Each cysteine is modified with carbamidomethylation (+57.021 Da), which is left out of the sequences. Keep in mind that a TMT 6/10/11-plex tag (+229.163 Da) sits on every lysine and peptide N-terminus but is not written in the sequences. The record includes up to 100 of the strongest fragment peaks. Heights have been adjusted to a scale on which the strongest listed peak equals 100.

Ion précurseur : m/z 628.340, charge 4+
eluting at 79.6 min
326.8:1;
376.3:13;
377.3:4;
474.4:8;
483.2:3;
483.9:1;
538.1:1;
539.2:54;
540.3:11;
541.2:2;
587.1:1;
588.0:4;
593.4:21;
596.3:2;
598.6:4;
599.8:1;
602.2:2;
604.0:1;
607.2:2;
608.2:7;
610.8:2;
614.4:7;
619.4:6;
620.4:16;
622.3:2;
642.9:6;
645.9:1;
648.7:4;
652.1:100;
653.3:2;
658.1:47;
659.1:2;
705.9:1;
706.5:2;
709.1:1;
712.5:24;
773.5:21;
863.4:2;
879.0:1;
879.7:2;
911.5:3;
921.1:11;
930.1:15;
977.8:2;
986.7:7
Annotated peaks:
ion	m/z
y1	376.3
y2	539.2
y6++	483.2
y9++	648.7
b12++	773.5
b15++	930.1
b16++	986.7
b15-H2O++	921.1
y2 isotope	540.3
Rank 1: DVTRPTITTSDEPDTLYK
Confidence: 90%
Lower-ranked matches: -
Elemental formula: C104[13C]8H182N24[15N]2O38; Theoretical neutral mass: 2509.3317 Da; Share of listed intensity explained: 32%; Cleavages seen: 5 of 17; Protein match: Small ribosomal subunit protein uS10m (Mrps10, Q80ZK0); Neutral mass: 2509.331 Da; Order not fixed by the main ion series: D1-T9, S10-E12, P13-T15

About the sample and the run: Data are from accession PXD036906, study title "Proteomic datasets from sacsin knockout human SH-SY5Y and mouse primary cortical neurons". Species of origin: Mus musculus. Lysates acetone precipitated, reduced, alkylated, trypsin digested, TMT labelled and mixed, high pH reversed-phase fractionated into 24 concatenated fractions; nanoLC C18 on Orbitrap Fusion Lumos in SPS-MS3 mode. Protease used: trypsin. The spectra were recorded with CID fragmentation. Expect fragment mass errors of up to 0.5 m/z.